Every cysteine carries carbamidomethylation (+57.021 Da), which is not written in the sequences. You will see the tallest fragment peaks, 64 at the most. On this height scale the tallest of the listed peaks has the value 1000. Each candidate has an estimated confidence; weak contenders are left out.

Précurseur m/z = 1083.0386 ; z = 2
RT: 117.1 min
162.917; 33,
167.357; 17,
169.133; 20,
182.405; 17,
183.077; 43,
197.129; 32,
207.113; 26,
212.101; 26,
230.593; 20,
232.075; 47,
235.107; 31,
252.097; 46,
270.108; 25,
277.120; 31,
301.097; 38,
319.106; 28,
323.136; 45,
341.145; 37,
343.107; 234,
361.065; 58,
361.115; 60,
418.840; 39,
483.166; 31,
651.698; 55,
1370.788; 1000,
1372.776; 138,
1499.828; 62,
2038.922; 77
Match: EACASFEPGSIQYRPVGIAL (60%) or something else (40%)
Labelled peaks: 1370.788 y13, 1499.828 y14, 361.115 b3, 183.077 b2-H2O, 343.107 b3-H2O, 169.133 PV-CO internal, 197.129 PV internal, 207.113 SF-CO internal, 232.075 AC internal, 235.107 SF internal, 277.120 FE internal, 301.097 CAS-H2O internal, 319.106 CAS internal

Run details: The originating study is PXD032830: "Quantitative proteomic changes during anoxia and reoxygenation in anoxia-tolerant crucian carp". Recorded for this sample: organism: Carassius carassius. Protease used: trypsin. Mass spectrometer: Q Exactive.